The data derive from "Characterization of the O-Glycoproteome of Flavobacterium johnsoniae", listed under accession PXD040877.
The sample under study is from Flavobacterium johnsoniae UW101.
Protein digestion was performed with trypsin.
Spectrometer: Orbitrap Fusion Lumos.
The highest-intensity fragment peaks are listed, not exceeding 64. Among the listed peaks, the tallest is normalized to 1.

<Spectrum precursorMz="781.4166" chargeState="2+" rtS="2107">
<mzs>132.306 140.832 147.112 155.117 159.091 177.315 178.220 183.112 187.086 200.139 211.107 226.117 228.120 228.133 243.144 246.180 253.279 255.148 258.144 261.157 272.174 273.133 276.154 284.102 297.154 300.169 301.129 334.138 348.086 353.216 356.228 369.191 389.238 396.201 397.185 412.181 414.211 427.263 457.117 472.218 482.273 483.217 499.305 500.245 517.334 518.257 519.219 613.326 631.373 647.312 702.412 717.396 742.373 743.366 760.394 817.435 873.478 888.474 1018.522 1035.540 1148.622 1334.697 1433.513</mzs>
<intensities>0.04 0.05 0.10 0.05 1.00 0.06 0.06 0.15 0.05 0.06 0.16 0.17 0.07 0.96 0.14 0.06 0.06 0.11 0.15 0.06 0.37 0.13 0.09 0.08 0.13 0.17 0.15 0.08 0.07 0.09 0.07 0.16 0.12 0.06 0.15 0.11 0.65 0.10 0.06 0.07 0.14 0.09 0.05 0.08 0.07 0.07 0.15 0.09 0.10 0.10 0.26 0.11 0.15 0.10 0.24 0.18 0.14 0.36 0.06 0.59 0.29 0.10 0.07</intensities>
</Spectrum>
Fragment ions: 147.112 = y1; 276.154 = y2; 389.238 = y3; 517.334 = y4; 631.373 = y5; 702.412 = y6; 817.435 = y7; 888.474 = y8; 1035.540 = y9; 1148.622 = y10; 1334.697 = y11; 228.133 = b2; 414.211 = b3; 258.144 = y2-H2O; 1018.522 = y9-NH3; 211.107 = b2-NH3; 396.201 = b3-H2O; 397.185 = b3-NH3; 200.139 = a2; 243.144 = internal-NK; 261.157 = internal-LF; 272.174 = internal-WL-CO; 273.133 = internal-NW-CO; 300.169 = internal-WL; 301.129 = internal-NW; 334.138 = internal-FAD; 356.228 = internal-NKI; 427.263 = internal-ANKI; 159.091 = immonium W
Peptide call: LNWLFADANKIEK
Confidence: 99%
Monoisotopic mass: 1560.8300 Da
Mass error: -7.3 ppm
Backbone bonds with an ion: 11 of 12
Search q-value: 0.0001
Protein: Phosphoribosylformylglycinamidine synthase (purL, A5FAQ1)
Position in protein: 29-41